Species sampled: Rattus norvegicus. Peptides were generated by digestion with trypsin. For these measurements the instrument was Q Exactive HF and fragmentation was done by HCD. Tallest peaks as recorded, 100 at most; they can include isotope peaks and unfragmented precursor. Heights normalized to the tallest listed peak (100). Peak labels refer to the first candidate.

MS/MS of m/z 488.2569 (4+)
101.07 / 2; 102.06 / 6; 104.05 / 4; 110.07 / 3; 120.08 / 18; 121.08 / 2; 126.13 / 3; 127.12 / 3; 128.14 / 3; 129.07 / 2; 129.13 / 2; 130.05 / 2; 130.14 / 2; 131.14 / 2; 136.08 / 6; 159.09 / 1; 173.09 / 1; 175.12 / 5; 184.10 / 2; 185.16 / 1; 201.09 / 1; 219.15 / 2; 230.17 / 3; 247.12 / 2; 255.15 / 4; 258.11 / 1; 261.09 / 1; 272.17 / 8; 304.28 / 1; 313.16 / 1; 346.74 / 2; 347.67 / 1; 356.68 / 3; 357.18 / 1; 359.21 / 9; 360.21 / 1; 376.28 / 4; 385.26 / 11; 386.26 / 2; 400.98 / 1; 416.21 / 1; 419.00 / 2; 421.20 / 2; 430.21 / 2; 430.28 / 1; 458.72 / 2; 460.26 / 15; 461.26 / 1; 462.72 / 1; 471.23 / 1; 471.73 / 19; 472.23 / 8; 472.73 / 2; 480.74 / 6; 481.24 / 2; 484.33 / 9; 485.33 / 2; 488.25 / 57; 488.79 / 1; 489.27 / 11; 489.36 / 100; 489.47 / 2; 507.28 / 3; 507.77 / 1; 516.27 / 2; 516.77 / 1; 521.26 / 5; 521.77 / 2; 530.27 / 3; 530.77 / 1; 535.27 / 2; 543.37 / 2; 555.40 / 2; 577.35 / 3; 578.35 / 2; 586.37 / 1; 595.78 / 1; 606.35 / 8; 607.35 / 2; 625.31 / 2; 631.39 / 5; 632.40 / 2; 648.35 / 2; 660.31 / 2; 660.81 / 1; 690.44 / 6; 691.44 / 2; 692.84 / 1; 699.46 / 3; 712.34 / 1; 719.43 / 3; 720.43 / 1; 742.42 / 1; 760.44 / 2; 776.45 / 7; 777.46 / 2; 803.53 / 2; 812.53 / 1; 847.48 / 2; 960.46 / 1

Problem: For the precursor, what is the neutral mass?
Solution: Taking the proton mass 1.00728 off the m/z and then multiplying by 4 gives 1948.998 Da.

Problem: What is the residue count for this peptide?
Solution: A total of 14 residues.

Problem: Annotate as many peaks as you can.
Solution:
175.12  y1 +R
272.17  y2 +P
385.26  y3 +L
484.33  y4 +V
631.39  y5 +F
760.44  y6 +E
359.21  b1 +(tmt)-E
625.31  b3 +EH
313.16  b3++
712.34  b4 +S
356.68  b4++
430.21  b5++ +F
960.46  b6 +T
480.74  b6++
530.27  b7++ +V
595.78  b8++ +M
660.31  b9++ +E
255.15  y2-NH3
742.42  y6-H2O
347.67  b4-H2O++
421.20  b5-H2O++
471.73  b6-H2O++
521.26  b7-H2O++
460.26  a2
488.25  parent++++
261.09  int ME
489.27  int EFVL
102.06  Imm-E
104.05  Imm-M
110.07  Imm-H
120.08  Imm-F
230.17  tag ion
126.13  tag reporter
127.12  tag reporter
128.14  tag reporter
129.13  tag reporter
130.14  tag reporter
131.14  tag reporter
121.08  Imm-F M+1
357.18  b4++ M+1
360.21  b1 M+1
386.26  y3 M+1
461.26  a2 M+1
472.23  b6-H2O++ M+1
472.73  b6-H2O++ M+2
481.24  b6++ M+1
485.33  y4 M+1
521.77  b7-H2O++ M+1
530.77  b7++ M+1
632.40  y5 M+1
660.81  b9++ M+1

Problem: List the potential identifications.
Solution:
#1 (tmt)-EEHSFTVMEFVLPR [99%]

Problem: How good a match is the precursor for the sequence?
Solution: By calculation the m/z is 488.2553, which means an error of +3.3 ppm.

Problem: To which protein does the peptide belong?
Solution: Alpha-1-inhibitor 3 (A1i3, P14046), residues 215 to 228; the same sequence is also encoded elsewhere (other genes: 4).

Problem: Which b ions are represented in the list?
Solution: b1, b3, b4, b5, b6, b7, b8 and b9.